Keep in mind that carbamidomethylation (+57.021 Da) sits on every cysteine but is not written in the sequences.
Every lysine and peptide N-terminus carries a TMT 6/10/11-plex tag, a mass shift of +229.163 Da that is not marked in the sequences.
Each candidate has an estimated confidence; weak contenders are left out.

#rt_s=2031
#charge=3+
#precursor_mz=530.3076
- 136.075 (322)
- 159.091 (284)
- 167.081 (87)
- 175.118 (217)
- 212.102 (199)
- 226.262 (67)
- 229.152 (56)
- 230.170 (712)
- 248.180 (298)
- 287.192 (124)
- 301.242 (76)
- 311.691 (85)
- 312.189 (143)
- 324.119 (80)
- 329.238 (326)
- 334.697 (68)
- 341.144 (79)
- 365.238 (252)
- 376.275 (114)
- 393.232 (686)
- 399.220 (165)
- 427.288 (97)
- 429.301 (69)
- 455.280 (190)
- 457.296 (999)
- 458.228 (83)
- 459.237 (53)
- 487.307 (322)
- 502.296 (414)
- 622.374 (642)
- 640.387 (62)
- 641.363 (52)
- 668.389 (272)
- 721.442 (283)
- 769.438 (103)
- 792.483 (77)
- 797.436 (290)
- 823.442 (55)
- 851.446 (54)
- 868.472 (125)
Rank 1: VQPNEAVYT(-18.01)K
Chance of being right: 0.90
PTMs: dehydration on T9 | Molecular formula: C67[13C]8H119N15[15N]2O20 | Protein match: Glucose-6-phosphate 1-dehydrogenase (G6PD, P11413) | Neutral mass: 1587.901 Da | Order not shown by the fragments: P3-N4, Y8-T9
Fragment annotation: 136.075 Imm-Y, 212.102 int. PN, 230.170 cleaved tag, 301.242 a1, 311.691 y3 2+, 329.238 b1, 341.144 int. PNE, 376.275 y1, 429.301 a2, 457.296 b2, 622.374 y3, 668.389 b4, 721.442 y4, 769.438 a5, 792.483 y5, 797.436 b5, 851.446 b6-NH3, 868.472 b6

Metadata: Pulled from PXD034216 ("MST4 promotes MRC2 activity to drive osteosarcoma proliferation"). The sample originates from Homo sapiens. Recorded for this sample: strain: SaOS-2; material: osteosarcoma cells; tmt mix: MST4 overexpression and empty vector control, three replicates each. Proteolysis was carried out with trypsin. Fragmentation was carried out by HCD, with Orbitrap Fusion as the instrument.